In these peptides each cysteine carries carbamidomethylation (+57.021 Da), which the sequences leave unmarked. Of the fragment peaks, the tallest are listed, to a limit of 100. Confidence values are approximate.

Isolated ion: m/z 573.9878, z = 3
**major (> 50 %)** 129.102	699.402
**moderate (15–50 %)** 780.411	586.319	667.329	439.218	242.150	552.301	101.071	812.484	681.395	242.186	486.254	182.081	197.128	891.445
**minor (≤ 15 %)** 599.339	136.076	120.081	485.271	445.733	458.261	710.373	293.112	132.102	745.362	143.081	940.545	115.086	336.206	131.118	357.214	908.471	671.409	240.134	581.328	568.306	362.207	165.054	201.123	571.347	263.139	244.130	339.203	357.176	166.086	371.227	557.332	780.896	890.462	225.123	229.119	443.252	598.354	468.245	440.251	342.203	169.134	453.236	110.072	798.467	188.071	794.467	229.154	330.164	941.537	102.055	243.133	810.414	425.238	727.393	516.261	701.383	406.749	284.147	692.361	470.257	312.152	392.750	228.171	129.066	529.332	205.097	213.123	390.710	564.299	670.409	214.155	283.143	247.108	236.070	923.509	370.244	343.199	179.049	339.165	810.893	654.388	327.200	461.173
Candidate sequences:
1) AAVKDTILQLN(+0.98)LKEY, probability 0.99
Modified residues: deamidation on N11
Formula: C78H130N18O25
Intensity explained: 58%
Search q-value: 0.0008
Stretches of unproven order: K13-E14
Peaks accounted for:
y1 182.081
y3 439.218
y4 552.301
y5 667.329
y6 780.411
y6++ 390.710
y7 908.471
b2 143.081
b3 242.150
b4 370.244
b5 485.271
b6 586.319
b7 699.402
b8 812.484
b8++ 406.749
b9 940.545
y2-H2O 293.112
y7-H2O 890.462
y7-NH3 891.445
y7-H2O++ 445.733
b5-NH3 468.245
b7-H2O 681.395
a2 115.086
a3 214.155
a7 671.409
int(LN(+0.98)-CO) 201.123
int(VK) 228.171
int(LN(+0.98)) 229.119
int(LK) 242.186
int(KD) 244.130
int(DTI-H2O) 312.152
int(DTI) 330.164
int(LN(+0.98)L) 342.203
int(VKD) 343.199
int(QLN(+0.98)) 357.176
int(N(+0.98)LK) 357.214
int(LKE) 371.227
int(DTIL) 443.252
int(KDTI) 458.261
int(LQLN(+0.98)) 470.257
int(N(+0.98)LKE) 486.254
Imm-Q 101.071
Imm-E 102.055
Imm-Y 136.076

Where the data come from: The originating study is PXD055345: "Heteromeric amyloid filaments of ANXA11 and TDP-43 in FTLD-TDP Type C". The sample was obtained from Homo sapiens. Recorded for this sample: material: prefrontal cortex, sarkosyl-insoluble filament extract; clinical group: FTLD-TDP type C; extract: sarkosyl-insoluble, chymotrypsin digest; fraction: 4. The digest was prepared with chymotrypsin. Measured on Q Exactive Plus (HCD).